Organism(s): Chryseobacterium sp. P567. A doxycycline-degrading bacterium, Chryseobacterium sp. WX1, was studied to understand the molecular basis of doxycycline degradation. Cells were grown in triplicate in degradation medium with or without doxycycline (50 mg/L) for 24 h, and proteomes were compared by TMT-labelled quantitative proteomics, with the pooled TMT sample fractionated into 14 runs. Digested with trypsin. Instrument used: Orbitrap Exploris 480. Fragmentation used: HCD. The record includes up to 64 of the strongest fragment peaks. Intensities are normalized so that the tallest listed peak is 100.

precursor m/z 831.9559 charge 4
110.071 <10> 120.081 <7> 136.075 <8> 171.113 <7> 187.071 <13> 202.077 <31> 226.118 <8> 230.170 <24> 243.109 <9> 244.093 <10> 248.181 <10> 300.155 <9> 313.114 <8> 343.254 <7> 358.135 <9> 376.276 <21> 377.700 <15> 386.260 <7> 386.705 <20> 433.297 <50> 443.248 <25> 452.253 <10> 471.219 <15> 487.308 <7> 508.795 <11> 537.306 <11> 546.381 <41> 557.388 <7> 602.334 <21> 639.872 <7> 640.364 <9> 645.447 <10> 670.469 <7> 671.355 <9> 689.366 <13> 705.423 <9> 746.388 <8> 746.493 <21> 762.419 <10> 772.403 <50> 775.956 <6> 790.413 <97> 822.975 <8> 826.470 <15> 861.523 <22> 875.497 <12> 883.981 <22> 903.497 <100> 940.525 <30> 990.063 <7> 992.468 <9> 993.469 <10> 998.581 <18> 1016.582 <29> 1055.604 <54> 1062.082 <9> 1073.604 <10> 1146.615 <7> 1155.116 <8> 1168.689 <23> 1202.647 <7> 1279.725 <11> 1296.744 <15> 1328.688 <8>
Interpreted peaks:
110.071  H immonium
171.113  int(IG)
187.071  int(GE)
230.170  whole tag
243.109  int(NQ)
244.093  int(GEG)
300.155  int(IGE)
358.135  int(DNQ)
376.276  y1
386.260  b2
433.297  y2
471.219  int(LDNQ)
487.308  b3
546.381  y3
602.334  b4
639.872  y10-H2O^2
640.364  y10-NH3^2
645.447  y4
671.355  b5-H2O
689.366  b5
705.423  y11^2
746.493  y5
762.419  a6
772.403  b6-H2O
790.413  b6
826.470  y13^2
861.523  y6
875.497  a7
883.981  y14^2
903.497  b7
940.525  y15^2
990.063  y16^2
998.581  y7
1016.582  b8
1055.604  y8
1062.082  y18^2
1073.604  b9
1146.615  y20-NH3^2
1155.116  y20^2
1168.689  y9
1202.647  b10
1279.725  y10-NH3
1296.744  y10
1328.688  b12-H2O
What it could be:
* [TMT6plex]-GVTDSTIIGEGSVLDNQIQIGHDTVIGK[TMT6plex] (65%)
* [TMT6plex]-GVTDSTLIGEGSVLDNQIQIGHDTVIGK[TMT6plex] (35%)
Mass alone cannot separate the I and L versions.